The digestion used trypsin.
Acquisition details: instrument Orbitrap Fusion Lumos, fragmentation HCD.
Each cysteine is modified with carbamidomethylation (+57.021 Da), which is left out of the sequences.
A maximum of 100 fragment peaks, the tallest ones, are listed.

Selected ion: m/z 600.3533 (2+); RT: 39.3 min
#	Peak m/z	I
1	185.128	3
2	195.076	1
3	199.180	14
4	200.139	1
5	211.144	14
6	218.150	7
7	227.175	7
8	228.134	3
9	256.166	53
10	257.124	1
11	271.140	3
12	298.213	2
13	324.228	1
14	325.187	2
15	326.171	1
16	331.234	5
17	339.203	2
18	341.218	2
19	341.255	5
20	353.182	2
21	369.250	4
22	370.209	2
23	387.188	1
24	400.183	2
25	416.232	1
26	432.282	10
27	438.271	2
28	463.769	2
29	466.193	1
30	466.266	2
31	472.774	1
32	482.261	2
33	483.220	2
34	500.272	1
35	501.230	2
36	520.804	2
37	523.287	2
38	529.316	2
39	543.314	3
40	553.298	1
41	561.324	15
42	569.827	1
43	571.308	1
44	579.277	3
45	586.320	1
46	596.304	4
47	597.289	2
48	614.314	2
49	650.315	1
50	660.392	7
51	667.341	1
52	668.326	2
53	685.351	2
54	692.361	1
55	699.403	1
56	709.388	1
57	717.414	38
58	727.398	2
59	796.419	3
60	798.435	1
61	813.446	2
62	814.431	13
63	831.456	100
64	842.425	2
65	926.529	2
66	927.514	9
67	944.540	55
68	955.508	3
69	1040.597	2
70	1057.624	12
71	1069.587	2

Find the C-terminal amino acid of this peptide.
Lysine, symbol K.

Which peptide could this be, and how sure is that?
AALLNGVETLAK
Est. probability: 0.99

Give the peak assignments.
y_8 at 831.456 | y_9 at 944.540 | b_3 at 256.166 | y_7 at 717.414 | y_5 at 561.324 | int(LL-CO) at 199.180 | y_8-NH3 at 814.431 | y_10 at 1057.624 | y_4 at 432.282 | y_9-NH3 at 927.514 | int(LL) at 227.175 | y_6 at 660.392 | y_2 at 218.150 | y_3 at 331.234 | a_4 at 341.255 | b_4 at 369.250 | int(AL) at 185.128 | int(LN) at 228.134 | y_5-H2O at 543.314 | int(NGV) at 271.140 | y_8-H2O at 813.446 | int(LLN) at 341.218 | b_6-NH3 at 523.287 | y_10-NH3 at 1040.597 | y_9-H2O at 926.529 | int(ALL) at 298.213 | y_10-NH3++ at 520.804 | y_9-H2O++ at 463.769 | b_5-NH3 at 466.266 | y_10++ at 529.316 | int(NGVE) at 400.183 | y_2-H2O at 200.139 | y_7-H2O at 699.403 | y_9++ at 472.774 | int(GVET) at 387.188 | y_8++ at 416.232

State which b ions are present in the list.
b3 and b4.

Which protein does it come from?
Mitochondrial heat shock protein 60-like protein (CTHT_0006080, G0RYB3, Chaetomium thermophilum), residues 40 to 51.

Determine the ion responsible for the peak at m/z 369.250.
m/z 369.250 represents b_4, namely the first 4 residues (AALL), charge 1+.